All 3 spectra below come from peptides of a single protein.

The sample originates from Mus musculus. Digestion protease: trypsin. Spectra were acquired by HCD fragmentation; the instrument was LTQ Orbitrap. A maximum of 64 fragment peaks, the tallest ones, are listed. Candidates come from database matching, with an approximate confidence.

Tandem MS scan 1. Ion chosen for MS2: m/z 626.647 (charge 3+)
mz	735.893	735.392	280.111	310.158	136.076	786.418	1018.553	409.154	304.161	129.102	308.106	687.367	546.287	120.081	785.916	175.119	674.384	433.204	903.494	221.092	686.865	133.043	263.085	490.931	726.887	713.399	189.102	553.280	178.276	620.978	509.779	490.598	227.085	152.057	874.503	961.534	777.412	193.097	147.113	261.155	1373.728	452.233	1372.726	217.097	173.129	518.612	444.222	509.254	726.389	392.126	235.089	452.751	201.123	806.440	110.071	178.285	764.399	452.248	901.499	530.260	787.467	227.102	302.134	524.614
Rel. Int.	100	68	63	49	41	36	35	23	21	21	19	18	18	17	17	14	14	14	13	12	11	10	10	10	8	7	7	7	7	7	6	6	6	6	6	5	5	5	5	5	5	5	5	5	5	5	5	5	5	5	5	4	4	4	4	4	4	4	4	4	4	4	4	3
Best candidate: C[Carbamidomethyl]FTPK[Biotin]GSSLKIEER (90%)
Labelled peaks: 175.119 -> y1, 304.161 -> y2, 433.204 -> y3, 546.287 -> y4, 674.384 -> y5, 787.467 -> y6, 874.503 -> y7, 961.534 -> y8, 1018.553 -> y9, 509.779 -> y9++, 1372.726 -> y10, 686.865 -> y10++, 735.392 -> y11++, 490.598 -> y11+++, 785.916 -> y12++, 308.106 -> b2, 409.154 -> b3, 726.389 -> y11-H2O++, 133.043 -> a1, 280.111 -> a2, 173.129 -> int(SL-CO), 201.123 -> int(SL), 452.233 -> int(PK[Biotin]), 509.254 -> int(PK[Biotin]G), 553.280 -> int(TPK[Biotin]), 120.081 -> immonium F, 490.931 -> y11+++ isotope, 687.367 -> y10++ isotope, 726.887 -> y11-H2O++ isotope, 735.893 -> y11++ isotope, 1373.728 -> y10 isotope

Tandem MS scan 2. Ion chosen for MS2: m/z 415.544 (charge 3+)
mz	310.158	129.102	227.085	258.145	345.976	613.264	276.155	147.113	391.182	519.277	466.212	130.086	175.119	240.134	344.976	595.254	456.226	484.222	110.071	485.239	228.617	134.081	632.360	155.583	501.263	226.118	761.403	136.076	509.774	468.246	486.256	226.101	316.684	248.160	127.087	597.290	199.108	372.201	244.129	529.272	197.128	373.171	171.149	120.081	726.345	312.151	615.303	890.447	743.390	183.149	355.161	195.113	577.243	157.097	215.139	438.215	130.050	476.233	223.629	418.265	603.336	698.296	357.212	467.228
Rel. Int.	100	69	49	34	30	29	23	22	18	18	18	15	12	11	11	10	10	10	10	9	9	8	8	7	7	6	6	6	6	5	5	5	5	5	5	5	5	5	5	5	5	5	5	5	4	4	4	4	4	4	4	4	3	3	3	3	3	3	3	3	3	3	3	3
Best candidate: K[Biotin]EEIKDEK (90%)
Labelled peaks: 147.113 -> y1, 276.155 -> y2, 391.182 -> y3, 519.277 -> y4, 632.360 -> y5, 316.684 -> y5++, 761.403 -> y6, 890.447 -> y7, 484.222 -> b2, 613.264 -> b3, 726.345 -> b4, 485.239 -> b6++, 129.102 -> y1-H2O, 130.086 -> y1-NH3, 258.145 -> y2-H2O, 373.171 -> y3-H2O, 501.263 -> y4-H2O, 743.390 -> y6-H2O, 372.201 -> y6-H2O++, 466.212 -> b2-H2O, 595.254 -> b3-H2O, 355.161 -> b4-NH3++, 476.233 -> b6-H2O++, 456.226 -> a2, 357.212 -> int(IKD), 486.256 -> int(EIKD)

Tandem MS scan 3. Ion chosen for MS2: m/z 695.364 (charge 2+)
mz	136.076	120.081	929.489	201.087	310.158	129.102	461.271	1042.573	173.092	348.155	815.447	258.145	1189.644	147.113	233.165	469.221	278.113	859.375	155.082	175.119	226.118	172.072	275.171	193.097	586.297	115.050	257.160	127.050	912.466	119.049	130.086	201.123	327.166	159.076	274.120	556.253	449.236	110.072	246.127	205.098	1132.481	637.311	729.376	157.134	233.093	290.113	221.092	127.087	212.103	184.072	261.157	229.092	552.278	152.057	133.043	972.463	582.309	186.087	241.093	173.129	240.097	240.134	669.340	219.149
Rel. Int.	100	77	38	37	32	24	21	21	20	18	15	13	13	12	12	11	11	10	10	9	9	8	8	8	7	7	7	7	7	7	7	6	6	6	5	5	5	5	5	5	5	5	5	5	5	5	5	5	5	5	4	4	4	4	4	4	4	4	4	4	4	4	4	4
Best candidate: AEFLNK[Biotin]SVQK (90%)
Labelled peaks: 147.113 -> y1, 275.171 -> y2, 461.271 -> y4, 815.447 -> y5, 929.489 -> y6, 1042.573 -> y7, 1189.644 -> y8, 201.087 -> b2, 348.155 -> b3, 129.102 -> y1-H2O, 130.086 -> y1-NH3, 257.160 -> y2-H2O, 258.145 -> y2-NH3, 912.466 -> y6-NH3, 173.092 -> a2, 469.221 -> int(NK[Biotin]), 556.253 -> int(NK[Biotin]S), 582.309 -> int(LNK[Biotin]), 669.340 -> int(LNK[Biotin]S), 729.376 -> int(FLNK[Biotin]), 120.081 -> immonium F

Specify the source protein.
Caldesmon 1 (Cald1, E9QA15).

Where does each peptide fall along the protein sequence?
KEEIKDEK (437-444), CFTPKGSSLKIEER (612-625), AEFLNKSVQK (626-635).

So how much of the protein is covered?
32 of the 768 residues, or 4%.